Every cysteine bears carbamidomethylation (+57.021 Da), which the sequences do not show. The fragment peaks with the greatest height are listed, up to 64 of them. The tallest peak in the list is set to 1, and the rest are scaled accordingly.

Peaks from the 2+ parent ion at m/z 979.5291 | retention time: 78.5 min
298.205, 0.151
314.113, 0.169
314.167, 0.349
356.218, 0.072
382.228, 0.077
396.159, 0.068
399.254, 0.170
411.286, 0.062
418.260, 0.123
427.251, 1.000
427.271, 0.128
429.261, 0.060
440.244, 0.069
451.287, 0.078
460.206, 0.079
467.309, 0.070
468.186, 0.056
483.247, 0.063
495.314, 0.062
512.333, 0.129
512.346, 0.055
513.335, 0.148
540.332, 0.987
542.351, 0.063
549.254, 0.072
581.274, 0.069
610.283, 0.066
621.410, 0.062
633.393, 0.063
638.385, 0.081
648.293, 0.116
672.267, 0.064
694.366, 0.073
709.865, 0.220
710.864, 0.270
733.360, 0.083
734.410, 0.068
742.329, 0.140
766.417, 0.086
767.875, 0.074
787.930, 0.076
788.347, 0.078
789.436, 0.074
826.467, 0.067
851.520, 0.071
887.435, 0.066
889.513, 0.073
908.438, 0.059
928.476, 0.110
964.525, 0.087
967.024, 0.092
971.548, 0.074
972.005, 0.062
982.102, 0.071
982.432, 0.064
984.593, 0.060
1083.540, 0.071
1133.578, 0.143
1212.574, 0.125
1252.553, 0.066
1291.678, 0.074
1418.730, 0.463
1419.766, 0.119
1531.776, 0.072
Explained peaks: 418.26 y4 | 1133.58 y10 | 1418.73 y13 +PTS | 709.87 y13^2+ | 766.42 y14^2+ +I | 314.17 b3 +LAE | 427.25 b4 +L | 540.33 b5 +I | 513.34 y5-H2O | 399.25 a4
Candidate: LAELIPTSPCLMTLISAK
Probability correct: 60%
Neutral mass: 1957.044 Da

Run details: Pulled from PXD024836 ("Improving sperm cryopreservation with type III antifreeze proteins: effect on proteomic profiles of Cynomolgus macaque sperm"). Conditions of this sample: organism: Macaca fascicularis; material: sperm. The digesting enzyme was trypsin. The instrument used was timsTOF Pro.